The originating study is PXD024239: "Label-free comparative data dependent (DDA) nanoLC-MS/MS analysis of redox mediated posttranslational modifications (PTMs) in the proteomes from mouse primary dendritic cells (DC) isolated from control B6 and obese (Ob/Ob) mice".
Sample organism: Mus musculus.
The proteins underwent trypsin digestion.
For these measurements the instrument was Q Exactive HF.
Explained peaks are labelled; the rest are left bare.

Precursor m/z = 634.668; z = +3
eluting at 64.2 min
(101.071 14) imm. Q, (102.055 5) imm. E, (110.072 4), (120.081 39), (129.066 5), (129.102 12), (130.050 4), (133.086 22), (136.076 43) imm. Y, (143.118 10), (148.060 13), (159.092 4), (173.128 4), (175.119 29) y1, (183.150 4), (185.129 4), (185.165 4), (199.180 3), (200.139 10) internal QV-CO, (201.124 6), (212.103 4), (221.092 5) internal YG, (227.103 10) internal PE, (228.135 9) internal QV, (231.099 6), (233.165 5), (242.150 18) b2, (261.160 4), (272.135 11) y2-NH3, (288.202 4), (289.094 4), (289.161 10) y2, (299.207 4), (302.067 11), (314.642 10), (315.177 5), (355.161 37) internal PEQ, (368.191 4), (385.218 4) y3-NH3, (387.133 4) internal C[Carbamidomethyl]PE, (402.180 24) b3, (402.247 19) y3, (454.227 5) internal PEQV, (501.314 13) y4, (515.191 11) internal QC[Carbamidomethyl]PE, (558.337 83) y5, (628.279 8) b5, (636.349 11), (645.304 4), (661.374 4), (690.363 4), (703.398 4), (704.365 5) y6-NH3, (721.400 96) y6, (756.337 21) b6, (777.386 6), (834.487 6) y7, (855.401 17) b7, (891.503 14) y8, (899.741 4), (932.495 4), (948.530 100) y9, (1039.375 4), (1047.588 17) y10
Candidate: IQC[Carbamidomethyl]PEQVVGGIYGVLNR
Conf.: 0.99
Elemental formula: C83H136N24O25S; Theoretical neutral mass: 1900.9829 Da; Intensity explained: 73%; Bond coverage: 14 of 16; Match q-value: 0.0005; From protein: Elongation factor 2 (Eef2, P58252); Organism: Mus musculus; Precursor neutral mass: 1900.982 Da